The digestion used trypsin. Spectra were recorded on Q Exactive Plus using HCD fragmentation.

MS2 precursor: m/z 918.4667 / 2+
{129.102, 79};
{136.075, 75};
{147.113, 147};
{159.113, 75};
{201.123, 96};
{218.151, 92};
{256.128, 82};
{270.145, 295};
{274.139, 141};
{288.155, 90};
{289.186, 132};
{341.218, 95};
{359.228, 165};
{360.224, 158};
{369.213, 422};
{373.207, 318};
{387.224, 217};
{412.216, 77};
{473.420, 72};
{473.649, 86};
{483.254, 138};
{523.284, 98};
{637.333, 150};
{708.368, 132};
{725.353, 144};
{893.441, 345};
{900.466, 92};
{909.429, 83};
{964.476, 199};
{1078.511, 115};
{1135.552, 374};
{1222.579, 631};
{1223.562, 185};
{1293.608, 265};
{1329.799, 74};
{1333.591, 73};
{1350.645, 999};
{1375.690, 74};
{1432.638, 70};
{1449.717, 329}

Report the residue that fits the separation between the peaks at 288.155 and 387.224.
The gap equals 99.069 and corresponds to valine (V), which has a residue mass of 99.068.

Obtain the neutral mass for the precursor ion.
The m/z less the proton mass (1.00728), all multiplied by 2, is 1834.919 Da.

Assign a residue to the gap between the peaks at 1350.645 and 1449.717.
The gap is 99.072, which matches valine (V), residue mass 99.068.

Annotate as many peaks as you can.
[(147.113, "y(1)"), (218.151, "y(2)"), (289.186, "y(3)"), (360.224, "y(4)"), (523.284, "y(5)"), (637.333, "y(6)"), (708.368, "y(7)"), (893.441, "y(9)"), (964.476, "y(10)"), (1078.511, "y(11)"), (1135.552, "y(12)"), (1222.579, "y(13)"), (1293.608, "y(14)"), (1350.645, "y(15)"), (1449.717, "y(16)"), (725.353, "y(16)(2+)"), (201.123, "b(2)"), (288.155, "b(3)"), (387.224, "b(4)"), (129.102, "y(1)-H2O"), (1333.591, "y(15)-NH3"), (270.145, "b(3)-H2O"), (369.213, "b(4)-H2O"), (359.228, "a(4)"), (256.128, "int(SSV-H2O)"), (274.139, "int(SSV)"), (373.207, "int(SSVV)"), (136.075, "immonium Y")]

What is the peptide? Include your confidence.
ISSVVGASGNAGQANYAAAK [0.99]

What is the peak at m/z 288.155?
m/z 288.155 is b(3): the first 3 residues (ISS), charge 1+.